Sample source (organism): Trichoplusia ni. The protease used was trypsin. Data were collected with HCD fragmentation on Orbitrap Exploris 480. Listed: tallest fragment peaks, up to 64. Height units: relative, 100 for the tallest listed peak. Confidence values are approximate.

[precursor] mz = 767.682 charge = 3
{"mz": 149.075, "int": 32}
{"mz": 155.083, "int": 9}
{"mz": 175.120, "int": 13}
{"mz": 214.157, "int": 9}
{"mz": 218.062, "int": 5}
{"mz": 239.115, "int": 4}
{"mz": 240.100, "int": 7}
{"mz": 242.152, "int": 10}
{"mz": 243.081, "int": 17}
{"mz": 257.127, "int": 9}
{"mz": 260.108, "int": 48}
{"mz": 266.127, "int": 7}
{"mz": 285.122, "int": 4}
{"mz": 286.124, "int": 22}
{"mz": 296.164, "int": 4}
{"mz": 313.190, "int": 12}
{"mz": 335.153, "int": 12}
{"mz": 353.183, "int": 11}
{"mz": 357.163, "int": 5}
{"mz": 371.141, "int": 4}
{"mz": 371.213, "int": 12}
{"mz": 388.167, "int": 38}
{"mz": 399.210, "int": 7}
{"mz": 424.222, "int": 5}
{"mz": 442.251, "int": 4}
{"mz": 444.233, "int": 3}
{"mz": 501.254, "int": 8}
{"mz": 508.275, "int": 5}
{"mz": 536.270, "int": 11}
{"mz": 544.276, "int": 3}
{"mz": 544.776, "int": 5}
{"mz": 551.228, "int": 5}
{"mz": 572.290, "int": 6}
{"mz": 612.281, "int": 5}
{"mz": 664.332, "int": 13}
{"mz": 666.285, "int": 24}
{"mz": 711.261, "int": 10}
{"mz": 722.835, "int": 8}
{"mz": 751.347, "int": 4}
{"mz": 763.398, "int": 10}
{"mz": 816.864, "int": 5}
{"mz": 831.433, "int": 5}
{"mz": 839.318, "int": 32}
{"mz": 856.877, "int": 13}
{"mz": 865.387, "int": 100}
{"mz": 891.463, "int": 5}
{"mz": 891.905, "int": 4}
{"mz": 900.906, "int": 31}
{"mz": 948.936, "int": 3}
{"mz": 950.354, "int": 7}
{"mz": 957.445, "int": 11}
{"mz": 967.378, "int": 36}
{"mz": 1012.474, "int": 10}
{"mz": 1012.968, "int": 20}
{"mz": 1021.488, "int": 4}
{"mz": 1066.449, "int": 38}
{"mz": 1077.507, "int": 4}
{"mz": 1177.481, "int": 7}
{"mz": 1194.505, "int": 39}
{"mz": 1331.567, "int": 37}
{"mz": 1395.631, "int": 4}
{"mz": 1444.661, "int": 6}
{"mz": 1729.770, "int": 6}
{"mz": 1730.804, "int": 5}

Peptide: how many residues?
Residues: 20.

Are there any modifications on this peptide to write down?
Yes: carbamidomethylation on C16 and carbamidomethylation on C19.

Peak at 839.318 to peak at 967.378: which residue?
The interval measures 128.060 and matches glutamine (Q), residue mass 128.059.

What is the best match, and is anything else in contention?
1) MQQLAPGMIHQVQGAC[Carbamidomethyl]SEC[Carbamidomethyl]R (99%)

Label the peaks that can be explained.
155.08 internal PG
175.12 y1
214.16 internal QL-CO
242.15 internal QL
243.08 b2-NH3
257.13 internal QQ
260.11 b2
266.13 internal HQ
286.12 internal PGM
313.19 internal QLA
335.15 y2
357.16 internal APGM
371.14 b3-NH3
388.17 b3
399.21 internal PGMI
501.25 b4
536.27 internal PGMIH
551.23 y4
572.29 b5
664.33 internal PGMIHQ
666.29 y11 2+
711.26 y5
722.84 y12 2+
816.86 y14 2+
839.32 y7
856.88 y15-NH3 2+
865.39 y15 2+
891.91 y16-H2O 2+
900.91 y16 2+
948.94 y17-NH3 2+
950.35 y8-NH3
957.45 y17 2+
967.38 y8
1012.47 y18-H2O 2+
1012.97 y18-NH3 2+
1021.49 y18 2+
1066.45 y9
1177.48 y10-NH3
1194.51 y10
1331.57 y11
1444.66 y12
1729.77 y15

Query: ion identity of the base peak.
That peak, m/z 865.387, is y15 2+: the last 15 residues (PGMIHQVQGACSECR), charge 2+.

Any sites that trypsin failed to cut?
No missed cleavages.